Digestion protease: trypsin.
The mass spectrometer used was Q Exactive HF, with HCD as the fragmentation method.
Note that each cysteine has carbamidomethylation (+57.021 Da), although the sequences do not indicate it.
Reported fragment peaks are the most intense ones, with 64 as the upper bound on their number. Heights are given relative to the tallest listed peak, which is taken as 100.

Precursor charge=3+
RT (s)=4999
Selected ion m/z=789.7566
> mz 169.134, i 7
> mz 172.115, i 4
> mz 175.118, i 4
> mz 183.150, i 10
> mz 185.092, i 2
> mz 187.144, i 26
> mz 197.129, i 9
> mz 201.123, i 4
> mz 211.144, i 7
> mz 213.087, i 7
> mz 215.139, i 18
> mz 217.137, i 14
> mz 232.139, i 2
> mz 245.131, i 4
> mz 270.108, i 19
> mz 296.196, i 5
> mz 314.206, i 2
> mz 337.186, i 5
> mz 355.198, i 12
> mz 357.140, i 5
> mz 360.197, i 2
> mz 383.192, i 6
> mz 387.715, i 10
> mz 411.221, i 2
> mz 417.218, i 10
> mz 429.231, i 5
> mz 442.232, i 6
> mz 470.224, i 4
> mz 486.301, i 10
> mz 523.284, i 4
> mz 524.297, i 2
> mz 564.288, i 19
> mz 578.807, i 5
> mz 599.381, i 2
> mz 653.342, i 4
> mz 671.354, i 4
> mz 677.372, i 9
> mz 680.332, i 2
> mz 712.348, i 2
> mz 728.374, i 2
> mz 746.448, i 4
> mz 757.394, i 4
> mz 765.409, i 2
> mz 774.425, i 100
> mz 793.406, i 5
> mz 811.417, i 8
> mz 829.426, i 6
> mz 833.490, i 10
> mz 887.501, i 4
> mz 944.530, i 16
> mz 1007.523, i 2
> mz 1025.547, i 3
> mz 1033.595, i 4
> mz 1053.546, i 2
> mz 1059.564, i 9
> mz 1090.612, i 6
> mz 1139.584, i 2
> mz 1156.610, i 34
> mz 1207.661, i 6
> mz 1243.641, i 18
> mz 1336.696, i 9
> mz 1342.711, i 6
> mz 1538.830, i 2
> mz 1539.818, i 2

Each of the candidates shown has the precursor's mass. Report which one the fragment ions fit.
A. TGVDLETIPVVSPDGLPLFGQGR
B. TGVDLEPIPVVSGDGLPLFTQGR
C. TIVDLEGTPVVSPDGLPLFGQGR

C, that is, TIVDLEGTPVVSPDGLPLFGQGR. Totals of matched b and y ions: 18 for A, 5 for B and 23 for C.

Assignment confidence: 99%
Peak annotations:
* 175.118 = y1
* 183.150 = internal LP-CO
* 185.092 = internal SP
* 187.144 = a2
* 197.129 = b2-H2O
* 211.144 = internal LP
* 213.087 = internal PD
* 215.139 = b2
* 232.139 = y2
* 270.108 = internal PDG
* 296.196 = b3-H2O
* 314.206 = b3
* 355.198 = internal GTPV
* 357.140 = internal SPDG
* 360.197 = y3
* 383.192 = internal PDGL
* 387.715 = y7^2
* 411.221 = b4-H2O
* 417.218 = y4
* 429.231 = b4
* 564.288 = y5
* 578.807 = y11^2
* 653.342 = b6-H2O
* 671.354 = b6
* 677.372 = y6
* 728.374 = b7
* 757.394 = y7-NH3
* 774.425 = y7
* 811.417 = b8-H2O
* 829.426 = b8
* 887.501 = y8
* 944.530 = y9
* 1007.523 = b10-H2O
* 1025.547 = b10
* 1059.564 = y10
* 1139.584 = y11-NH3
* 1156.610 = y11
* 1243.641 = y12
* 1342.711 = y13
* 1538.830 = y15